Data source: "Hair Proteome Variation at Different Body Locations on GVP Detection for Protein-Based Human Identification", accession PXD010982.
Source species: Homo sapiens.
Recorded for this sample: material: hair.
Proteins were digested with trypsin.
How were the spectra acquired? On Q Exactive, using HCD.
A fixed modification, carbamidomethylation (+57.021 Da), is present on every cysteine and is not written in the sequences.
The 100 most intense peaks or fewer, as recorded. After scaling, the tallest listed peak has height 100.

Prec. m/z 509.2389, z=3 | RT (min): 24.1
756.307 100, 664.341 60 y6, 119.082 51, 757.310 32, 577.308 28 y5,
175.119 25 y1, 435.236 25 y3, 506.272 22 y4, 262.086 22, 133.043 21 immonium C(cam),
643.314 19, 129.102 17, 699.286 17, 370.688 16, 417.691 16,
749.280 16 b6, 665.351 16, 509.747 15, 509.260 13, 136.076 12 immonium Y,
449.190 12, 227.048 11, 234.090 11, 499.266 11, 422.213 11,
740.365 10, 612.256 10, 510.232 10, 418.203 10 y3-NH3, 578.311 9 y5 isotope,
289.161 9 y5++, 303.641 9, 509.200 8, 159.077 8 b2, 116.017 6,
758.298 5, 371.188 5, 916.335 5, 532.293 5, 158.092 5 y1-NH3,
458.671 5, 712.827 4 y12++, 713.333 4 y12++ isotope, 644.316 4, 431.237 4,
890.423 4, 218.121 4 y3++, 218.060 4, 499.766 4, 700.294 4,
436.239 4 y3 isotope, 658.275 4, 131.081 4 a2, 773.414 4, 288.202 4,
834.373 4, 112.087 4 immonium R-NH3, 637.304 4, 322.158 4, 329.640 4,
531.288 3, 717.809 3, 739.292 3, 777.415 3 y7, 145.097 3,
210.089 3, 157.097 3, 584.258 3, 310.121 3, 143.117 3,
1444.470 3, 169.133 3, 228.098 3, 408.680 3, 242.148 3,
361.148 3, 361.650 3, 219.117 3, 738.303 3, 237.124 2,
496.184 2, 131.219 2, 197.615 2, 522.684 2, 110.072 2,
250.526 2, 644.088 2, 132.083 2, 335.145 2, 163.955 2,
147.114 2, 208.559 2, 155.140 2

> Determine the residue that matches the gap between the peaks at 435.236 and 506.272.
Subtraction gives 71.036, which matches the residue mass of alanine (A) (71.037).

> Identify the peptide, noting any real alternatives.
  TGNRCCISAAPYR - almost certain
Likely co-fragmented peptide: TCGSYCGGR, charge 2, m/z 509.20; its peaks: b2 262.086, y4 449.190, y5 612.256, y6 699.286, y7 756.307, y8 916.335